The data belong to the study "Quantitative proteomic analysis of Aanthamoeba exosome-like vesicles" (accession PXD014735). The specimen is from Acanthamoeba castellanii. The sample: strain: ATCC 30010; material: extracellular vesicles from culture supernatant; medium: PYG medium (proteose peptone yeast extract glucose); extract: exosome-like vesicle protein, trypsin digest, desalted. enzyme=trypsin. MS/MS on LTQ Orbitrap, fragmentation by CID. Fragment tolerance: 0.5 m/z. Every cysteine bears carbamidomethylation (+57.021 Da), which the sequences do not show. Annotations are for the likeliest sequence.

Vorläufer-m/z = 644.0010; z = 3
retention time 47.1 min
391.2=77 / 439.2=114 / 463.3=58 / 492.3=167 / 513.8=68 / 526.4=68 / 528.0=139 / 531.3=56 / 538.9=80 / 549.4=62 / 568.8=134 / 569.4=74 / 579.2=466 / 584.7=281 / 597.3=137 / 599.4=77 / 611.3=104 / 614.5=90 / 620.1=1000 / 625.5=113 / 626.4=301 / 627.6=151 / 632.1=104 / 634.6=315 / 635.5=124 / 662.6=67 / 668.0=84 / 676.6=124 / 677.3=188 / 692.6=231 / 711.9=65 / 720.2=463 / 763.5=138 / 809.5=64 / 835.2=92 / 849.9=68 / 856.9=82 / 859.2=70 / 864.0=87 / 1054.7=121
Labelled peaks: 492.3 y4; 579.2 y5 +S; 692.6 y6 +I; 763.5 y7 +A; 1054.7 b10; 528.0 b10++; 584.7 b11++ +I; 620.1 b12++ +A; 676.6 b13++ +I; 720.2 b14++ +S; 835.2 b16++ +DD
ID: RLSSDIDPVAIAISDDSR
Posterior probability: 90%
Precursor error: +0.4 ppm; Bond coverage: 6 of 17; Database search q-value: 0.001; Peptide ends: one end was not made by the enzyme; Order not shown by the fragments: R1-A10, S17-R18